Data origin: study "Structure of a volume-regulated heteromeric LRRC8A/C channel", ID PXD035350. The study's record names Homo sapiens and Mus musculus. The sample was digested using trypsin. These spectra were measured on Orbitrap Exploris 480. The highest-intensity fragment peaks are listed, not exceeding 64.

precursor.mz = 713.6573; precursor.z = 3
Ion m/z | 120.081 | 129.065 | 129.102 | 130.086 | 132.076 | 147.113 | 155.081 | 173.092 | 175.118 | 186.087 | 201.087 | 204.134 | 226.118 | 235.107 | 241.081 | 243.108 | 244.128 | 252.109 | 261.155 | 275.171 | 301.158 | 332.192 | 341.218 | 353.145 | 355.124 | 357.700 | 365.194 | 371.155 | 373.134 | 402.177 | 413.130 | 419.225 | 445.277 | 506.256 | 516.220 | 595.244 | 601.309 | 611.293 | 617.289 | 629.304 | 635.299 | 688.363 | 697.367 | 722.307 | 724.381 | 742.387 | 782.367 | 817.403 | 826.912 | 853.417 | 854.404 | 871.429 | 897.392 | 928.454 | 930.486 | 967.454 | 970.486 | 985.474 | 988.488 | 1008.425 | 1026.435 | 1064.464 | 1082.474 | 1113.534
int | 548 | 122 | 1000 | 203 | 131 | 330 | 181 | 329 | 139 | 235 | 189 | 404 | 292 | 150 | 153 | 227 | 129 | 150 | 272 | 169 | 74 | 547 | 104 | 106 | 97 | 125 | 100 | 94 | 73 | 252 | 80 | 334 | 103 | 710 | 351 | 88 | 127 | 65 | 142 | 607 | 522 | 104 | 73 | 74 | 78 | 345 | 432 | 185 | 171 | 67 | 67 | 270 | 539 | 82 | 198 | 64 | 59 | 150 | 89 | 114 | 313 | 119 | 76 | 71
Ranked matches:
#1 TYHNLLEGGQEDFESSGAGK	99%
Modifications: none; Elemental formula: C91H135N25O35; Calculated mass: 2137.9552 Da; Error: -2.4 ppm; Explained intensity: 73%; Cleavages seen: 17 of 19; Measured neutral mass: 2137.950 Da; Specificity: one end was not made by the enzyme
Fragment annotation: imm(F) 120.08 | int. GA 129.07 | y1-H2O+ 129.10 | y1-NH3+ 130.09 | y1+ 147.11 | int. GQ 186.09 | y2+ 204.13 | int. GGQ 243.11 | int. HN 252.11 | y3+ 275.17 | y4+ 332.19 | int. NLL 341.22 | int. QED-H2O 355.12 | int. HNL 365.19 | int. QED 373.13 | b3+ 402.18 | y5+ 419.23 | y6+ 506.26 | b4+ 516.22 | a5+ 601.31 | b5-H2O+ 611.29 | y7-H2O+ 617.29 | b5+ 629.30 | y7+ 635.30 | b6-H2O+ 724.38 | b6+ 742.39 | y8+ 782.37 | b7-H2O+ 853.42 | b7-NH3+ 854.40 | b7+ 871.43 | y9+ 897.39 | b8+ 928.45 | b9-H2O+ 967.45 | b9+ 985.47 | y10-H2O+ 1008.43 | y10+ 1026.44 | b10+ 1113.53